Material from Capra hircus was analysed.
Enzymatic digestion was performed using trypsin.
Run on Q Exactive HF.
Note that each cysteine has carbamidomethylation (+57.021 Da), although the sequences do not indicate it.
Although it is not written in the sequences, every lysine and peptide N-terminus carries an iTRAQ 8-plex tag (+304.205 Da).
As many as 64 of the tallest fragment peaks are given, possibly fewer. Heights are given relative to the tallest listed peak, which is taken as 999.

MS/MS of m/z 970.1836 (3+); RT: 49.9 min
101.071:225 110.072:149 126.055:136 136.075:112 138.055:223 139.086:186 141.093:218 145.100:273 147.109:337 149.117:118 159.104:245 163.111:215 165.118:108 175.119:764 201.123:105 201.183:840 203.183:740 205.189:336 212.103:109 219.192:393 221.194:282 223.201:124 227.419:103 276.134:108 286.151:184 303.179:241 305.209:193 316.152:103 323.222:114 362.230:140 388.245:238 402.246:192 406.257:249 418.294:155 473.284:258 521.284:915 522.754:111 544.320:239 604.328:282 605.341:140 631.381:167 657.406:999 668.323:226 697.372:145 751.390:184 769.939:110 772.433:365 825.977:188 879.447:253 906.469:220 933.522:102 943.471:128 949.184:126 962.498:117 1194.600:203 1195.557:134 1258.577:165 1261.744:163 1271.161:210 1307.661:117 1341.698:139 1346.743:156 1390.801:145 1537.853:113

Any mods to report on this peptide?
Yes, namely oxidation on M3.

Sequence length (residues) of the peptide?
It has 20 residues.

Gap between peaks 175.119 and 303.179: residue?
The peaks are 128.060 apart, matching glutamine (Q) with residue mass 128.059.

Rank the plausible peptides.
TDM[+15.9949]FQTVDLFEGKDLAAVQR
ID confidence: 0.99
Could also be: none close

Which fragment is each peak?
- 101.071: Imm-Q
- 175.119: y1
- 286.151: y2-NH3
- 303.179: y2
- 316.152: TVD internal
- 402.246: y3
- 406.257: b1
- 473.284: y4
- 521.284: b2
- 544.320: y5
- 604.328: b3-CH4SO
- 631.381: y9++
- 657.406: y6
- 668.323: b3
- 751.390: b4-CH4SO
- 772.433: y7
- 825.977: y12++
- 879.447: b5-CH4SO
- 1194.600: b8-CH4SO
- 1258.577: b8
- 1261.744: y9
- 1390.801: y10
- 1537.853: y11